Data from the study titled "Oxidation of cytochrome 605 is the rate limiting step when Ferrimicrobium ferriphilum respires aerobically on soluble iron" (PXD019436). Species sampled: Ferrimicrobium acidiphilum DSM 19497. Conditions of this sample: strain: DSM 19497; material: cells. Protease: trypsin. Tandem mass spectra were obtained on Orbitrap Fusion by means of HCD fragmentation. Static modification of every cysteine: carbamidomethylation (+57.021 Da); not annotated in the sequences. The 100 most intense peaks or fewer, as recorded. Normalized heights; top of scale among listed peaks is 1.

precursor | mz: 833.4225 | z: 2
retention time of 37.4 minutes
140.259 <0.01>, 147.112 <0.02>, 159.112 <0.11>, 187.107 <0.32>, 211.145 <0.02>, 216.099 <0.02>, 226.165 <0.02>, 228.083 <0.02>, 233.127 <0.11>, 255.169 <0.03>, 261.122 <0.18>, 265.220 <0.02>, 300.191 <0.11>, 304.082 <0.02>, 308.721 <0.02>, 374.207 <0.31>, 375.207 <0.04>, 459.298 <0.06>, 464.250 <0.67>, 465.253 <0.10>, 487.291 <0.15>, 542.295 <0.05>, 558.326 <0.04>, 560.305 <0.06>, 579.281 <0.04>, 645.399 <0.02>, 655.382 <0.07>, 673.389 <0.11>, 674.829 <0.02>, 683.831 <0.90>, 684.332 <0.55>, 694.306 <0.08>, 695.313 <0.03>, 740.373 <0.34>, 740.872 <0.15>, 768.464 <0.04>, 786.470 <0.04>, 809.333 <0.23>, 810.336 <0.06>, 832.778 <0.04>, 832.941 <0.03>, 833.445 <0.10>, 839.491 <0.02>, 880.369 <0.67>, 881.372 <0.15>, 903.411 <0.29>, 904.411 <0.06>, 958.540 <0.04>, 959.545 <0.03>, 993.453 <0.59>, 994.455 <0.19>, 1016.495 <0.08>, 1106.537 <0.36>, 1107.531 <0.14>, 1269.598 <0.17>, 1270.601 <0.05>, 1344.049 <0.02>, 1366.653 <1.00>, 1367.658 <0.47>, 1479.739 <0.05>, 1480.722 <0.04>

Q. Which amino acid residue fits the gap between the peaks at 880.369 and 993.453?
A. Peak-to-peak difference 113.084; matches leucine or isoleucine (L/I), residue mass 113.084.

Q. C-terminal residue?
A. That is lysine (K).

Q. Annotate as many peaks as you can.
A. y1 (147.112) | a2 (159.112) | b2 (187.107) | internal LP (211.145) | internal PY-CO (233.127) | internal PY (261.122) | b3 (300.191) | internal LPY (374.207) | internal LPY+i (375.207) | y4 (464.250) | y4+i (465.253) | internal LPYL (487.291) | b5-H2O (542.295) | internal PYLIA (558.326) | b5 (560.305) | y5 (579.281) | a6 (645.399) | b6-H2O (655.382) | b6 (673.389) | y12-H2O(2+) (674.829) | y12(2+) (683.831) | y12(2+)+i (684.332) | y6 (694.306) | y6+i (695.313) | y13(2+) (740.373) | y13(2+)+i (740.872) | b7-H2O (768.464) | b7 (786.470) | y7 (809.333) | y7+i (810.336) | b8-H2O (839.491) | y8 (880.369) | y8+i (881.372) | y9 (993.453) | y9+i (994.455) | y10 (1106.537) | y10+i (1107.531) | y11 (1269.598) | y11+i (1270.601) | y12 (1366.653) | y12+i (1367.658) | y13 (1479.739)

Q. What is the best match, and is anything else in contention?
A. SVLPYLIADDDPGYK, 99%

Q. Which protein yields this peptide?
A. Fumarate reductase iron-sulfur subunit (sdhB, A0A0D8FTF3), residues 128 to 142.

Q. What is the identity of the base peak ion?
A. That's y12 at m/z 1366.653, in other words the last 12 residues (PYLIADDDPGYK), charge 1+.

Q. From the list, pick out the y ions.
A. y1, y4, y5, y6, y7, y8, y9, y10, y11, y12 and y13.